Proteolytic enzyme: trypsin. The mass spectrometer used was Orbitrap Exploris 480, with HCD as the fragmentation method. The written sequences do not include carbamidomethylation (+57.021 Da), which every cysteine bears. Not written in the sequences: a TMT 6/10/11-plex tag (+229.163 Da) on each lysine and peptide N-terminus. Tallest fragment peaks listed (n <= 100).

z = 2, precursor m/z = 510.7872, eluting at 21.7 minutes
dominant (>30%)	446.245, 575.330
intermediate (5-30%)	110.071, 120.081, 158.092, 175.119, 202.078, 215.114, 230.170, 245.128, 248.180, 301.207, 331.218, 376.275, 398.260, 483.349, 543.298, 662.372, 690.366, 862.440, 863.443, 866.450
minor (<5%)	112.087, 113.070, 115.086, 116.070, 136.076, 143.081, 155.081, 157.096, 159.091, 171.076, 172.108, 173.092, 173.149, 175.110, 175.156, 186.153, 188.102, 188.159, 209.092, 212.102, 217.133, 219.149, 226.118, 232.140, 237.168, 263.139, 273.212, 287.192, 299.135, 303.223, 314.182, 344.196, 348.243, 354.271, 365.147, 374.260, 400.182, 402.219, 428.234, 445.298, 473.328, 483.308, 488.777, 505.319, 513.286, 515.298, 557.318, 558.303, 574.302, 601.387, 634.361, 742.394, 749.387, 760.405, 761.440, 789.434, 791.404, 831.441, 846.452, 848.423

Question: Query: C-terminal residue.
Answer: Arginine (R).

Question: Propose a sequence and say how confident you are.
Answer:
1. TDPFVGR	high, 98%

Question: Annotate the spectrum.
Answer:
112.087  imm. R-NH3
120.081  imm. F
157.096  internal-VG
158.092  y1-NH3
175.119  y1
215.114  y2-NH3
217.133  internal-PF-CO
230.170  cleaved tag
232.140  y2
245.128  internal-PF
303.223  a1
314.182  y3-NH3
331.218  b1
344.196  internal-PFV
428.234  b2-H2O
446.245  b2
515.298  a3
543.298  b3
558.303  y5-NH3
575.330  y5
662.372  a4
690.366  b4
761.440  a5
789.434  b5
846.452  b6

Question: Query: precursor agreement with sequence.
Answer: The expected m/z is 510.7874, making the error -0.4 ppm.